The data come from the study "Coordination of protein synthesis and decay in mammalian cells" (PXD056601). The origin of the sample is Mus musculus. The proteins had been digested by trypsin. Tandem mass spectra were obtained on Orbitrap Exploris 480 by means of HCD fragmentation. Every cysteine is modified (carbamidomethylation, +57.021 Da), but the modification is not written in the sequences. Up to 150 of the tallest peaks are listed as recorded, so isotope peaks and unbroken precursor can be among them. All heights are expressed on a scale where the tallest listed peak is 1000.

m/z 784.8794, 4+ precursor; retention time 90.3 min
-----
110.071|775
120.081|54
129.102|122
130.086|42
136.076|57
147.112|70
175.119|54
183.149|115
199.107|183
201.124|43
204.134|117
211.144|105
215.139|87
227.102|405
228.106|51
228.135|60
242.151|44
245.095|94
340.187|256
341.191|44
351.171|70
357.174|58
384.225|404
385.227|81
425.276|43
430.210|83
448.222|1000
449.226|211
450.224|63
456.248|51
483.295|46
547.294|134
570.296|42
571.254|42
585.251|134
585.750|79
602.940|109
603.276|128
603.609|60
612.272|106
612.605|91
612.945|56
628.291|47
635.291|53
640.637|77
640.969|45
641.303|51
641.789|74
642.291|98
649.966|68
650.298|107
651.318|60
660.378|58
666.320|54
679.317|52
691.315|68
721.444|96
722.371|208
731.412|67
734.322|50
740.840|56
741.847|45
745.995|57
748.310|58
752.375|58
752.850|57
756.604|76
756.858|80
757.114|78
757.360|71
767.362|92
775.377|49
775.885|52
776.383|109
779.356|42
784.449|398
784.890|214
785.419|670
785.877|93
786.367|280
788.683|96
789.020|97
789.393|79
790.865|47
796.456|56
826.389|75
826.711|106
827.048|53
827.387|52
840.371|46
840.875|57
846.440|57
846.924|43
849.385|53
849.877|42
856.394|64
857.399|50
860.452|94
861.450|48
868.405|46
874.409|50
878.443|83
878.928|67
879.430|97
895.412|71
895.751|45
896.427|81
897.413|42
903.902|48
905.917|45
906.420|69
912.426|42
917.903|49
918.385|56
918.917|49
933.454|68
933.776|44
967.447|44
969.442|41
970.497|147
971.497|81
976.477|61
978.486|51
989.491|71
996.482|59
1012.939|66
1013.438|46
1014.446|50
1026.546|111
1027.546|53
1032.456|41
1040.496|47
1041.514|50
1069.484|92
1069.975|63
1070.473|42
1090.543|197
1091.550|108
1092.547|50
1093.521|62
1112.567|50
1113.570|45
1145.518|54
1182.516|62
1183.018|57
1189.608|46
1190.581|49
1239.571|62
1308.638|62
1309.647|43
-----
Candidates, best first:
- IPEINSSDMSAHVTSPSGHVTEAEIVPM[Oxidation]GK (prob. 99%)
Mods: oxidation on M28; Molecular formula: C132H214N36O48S2; Monoisotopic mass: 3135.4853 Da; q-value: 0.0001; Taxon: Mus musculus; Measured neutral mass: 3135.488 Da; Order not shown by the fragments: N5-D8, M9-A11, T14-G18, A23-E24
Peak assignments: 147.112 is y_1, 204.134 is y_2, 351.171 is y_3, 448.222 is y_4, 547.294 is y_5, 660.378 is y_6, 860.452 is y_8, 989.491 is y_9, 1090.543 is y_10, 1189.608 is y_11, 878.443 is y_17^2+, 996.482 is y_19^2+, 895.412 is y_26^3+, 756.604 is y_29^4+, 211.144 is b_2, 340.187 is b_3, 856.394 is b_8, 1145.518 is b_11, 641.789 is b_12^2+, 691.315 is b_13^2+, 905.917 is b_18^2+, 649.966 is b_19^3+, 826.389 is b_24^3+, 129.102 is y_1-18, 130.086 is y_1-17, 384.225 is y_4-64, 430.210 is y_4-18, 483.295 is y_5-64, 796.456 is y_8-64, 1026.546 is y_10-64, 1308.638 is y_12-18, 775.377 is y_15-18^2+, 775.885 is y_15-17^2+, 969.442 is b_9-18, 868.405 is b_17-18^2+, 897.413 is b_18-17^2+, 183.149 is a_2, 199.107 is internal-PE-28, 201.124 is internal-VT, 227.102 is internal-PE, 228.135 is internal-IN, 245.095 is internal-PM[Oxidation], 357.174 is internal-EIN, 628.291 is internal-PEINSS, 110.071 is H immonium, 228.106 is internal-PE 13C, 341.191 is b_3 13C, 385.227 is y_4-64 13C, 449.226 is y_4 13C, 642.291 is b_12^2+ 13C, 650.298 is b_19^3+ 13C, 756.858 is y_29^4+ 13C, 757.114 is y_29^4+ 13C2, 757.360 is y_29^4+ 13C3, 857.399 is b_8 13C, 861.450 is y_8 13C, 895.751 is y_26^3+ 13C, 906.420 is b_18^2+ 13C, 1027.546 is y_10-64 13C, 1091.550 is y_10 13C, 1092.547 is y_10 13C2, 1309.647 is y_12-18 13C